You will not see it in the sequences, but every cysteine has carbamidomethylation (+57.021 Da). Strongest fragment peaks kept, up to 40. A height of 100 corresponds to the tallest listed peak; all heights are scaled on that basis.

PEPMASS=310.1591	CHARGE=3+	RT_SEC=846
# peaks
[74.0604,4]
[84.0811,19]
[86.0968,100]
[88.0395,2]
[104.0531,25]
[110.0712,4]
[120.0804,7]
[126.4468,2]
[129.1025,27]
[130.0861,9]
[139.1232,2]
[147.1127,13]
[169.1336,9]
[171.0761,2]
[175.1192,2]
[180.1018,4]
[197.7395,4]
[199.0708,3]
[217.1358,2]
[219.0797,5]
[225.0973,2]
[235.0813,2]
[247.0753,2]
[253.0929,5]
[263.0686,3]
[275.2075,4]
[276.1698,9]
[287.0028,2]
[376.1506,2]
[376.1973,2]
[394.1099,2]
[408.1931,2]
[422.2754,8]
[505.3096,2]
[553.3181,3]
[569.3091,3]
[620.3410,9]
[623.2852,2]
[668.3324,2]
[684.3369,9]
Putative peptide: LMDM[Oxidation]FKK [fair, 80%] or LM[Oxidation]DMFKK [speculative, 15%]
From protein: Hemerythrin-like domain-containing protein (SMACR_07679, A0A8S8ZVJ3) | Organism: Sordaria macrospora
Annotated peaks, assuming the first: 147.1127: y1+, 74.0604: y1++, 275.2075: y2+, 422.2754: y3+, 569.3091: y4+, 684.3369: y5+, 408.1931: y6++, 129.1025: y1-H2O+, 130.0861: y1-NH3+, 505.3096: y4-CH4SO+, 620.3410: y5-CH4SO+, 217.1358: a2+, 219.0797: int(MD-CO), 247.0753: int(MD), 263.0686: int(DM[Oxidation]), 276.1698: int(FK), 394.1099: int(MDM[Oxidation]), 84.0811: imm(K-NH3), 86.0968: imm(L/I), 88.0395: imm(D), 104.0531: imm(M), 120.0804: imm(F)

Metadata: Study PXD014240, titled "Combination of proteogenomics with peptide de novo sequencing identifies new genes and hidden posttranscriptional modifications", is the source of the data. Material from Sordaria macrospora was analysed. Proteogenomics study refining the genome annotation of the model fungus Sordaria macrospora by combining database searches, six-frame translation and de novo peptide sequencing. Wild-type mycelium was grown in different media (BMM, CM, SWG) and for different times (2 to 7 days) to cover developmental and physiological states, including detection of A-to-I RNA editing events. Conditions of this sample: strain: R19027 (wild type); genotype: wild type; genome: PRJNA391581; material: mycelium; time: 7 days; medium: BMM liquid medium; method: trypsin digestion, pH 8. Proteins were digested with trypsin.